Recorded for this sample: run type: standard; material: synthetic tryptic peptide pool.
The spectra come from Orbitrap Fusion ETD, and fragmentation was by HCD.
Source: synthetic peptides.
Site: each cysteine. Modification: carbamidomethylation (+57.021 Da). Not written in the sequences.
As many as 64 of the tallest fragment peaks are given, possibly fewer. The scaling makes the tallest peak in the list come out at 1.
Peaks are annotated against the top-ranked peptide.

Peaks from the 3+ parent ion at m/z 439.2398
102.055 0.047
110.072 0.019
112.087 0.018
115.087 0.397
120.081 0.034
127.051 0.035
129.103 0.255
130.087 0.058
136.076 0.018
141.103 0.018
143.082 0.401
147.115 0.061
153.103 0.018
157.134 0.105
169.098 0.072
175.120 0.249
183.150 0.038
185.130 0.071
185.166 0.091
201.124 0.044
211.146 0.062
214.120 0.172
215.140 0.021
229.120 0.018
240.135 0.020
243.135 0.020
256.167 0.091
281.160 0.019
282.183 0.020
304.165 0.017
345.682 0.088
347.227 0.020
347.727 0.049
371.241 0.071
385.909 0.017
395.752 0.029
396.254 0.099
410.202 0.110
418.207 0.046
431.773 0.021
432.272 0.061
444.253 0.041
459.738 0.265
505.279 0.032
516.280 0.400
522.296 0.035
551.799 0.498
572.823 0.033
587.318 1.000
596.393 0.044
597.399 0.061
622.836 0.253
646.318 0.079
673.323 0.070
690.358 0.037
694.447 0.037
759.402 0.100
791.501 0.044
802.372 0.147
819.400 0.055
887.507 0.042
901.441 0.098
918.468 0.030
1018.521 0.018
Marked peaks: y(1)+ (175.120); y(3)+ (432.272); y(4)++ (281.160); y(5)+ (690.358); y(5)++ (345.682); y(6)+ (819.400); y(6)++ (410.202); y(7)+ (918.468); y(7)++ (459.738); y(8)++ (516.280); y(9)++ (551.799); y(10)++ (587.318); y(11)++ (622.836); b(2)+ (143.082); b(3)+ (214.120); y(6)-NH3+ (802.372); y(7)-NH3+ (901.441); a(2)+ (115.087); internal-AL-CO (157.134); internal-AL (185.130); internal-VE-CO (201.124); internal-VE (229.120); internal-AAL (256.167); imm(E) (102.055); imm(R-NH3) (112.087)
Proposed sequence: AAAALVEEETRR
Match probability: 99%
Alternatives: nothing close
Mods: none; Precursor mass error: +6.4 ppm; Backbone bonds with an ion: 10 of 11; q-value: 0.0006; Precursor neutral mass: 1314.698 Da; Termini: one end was not made by the enzyme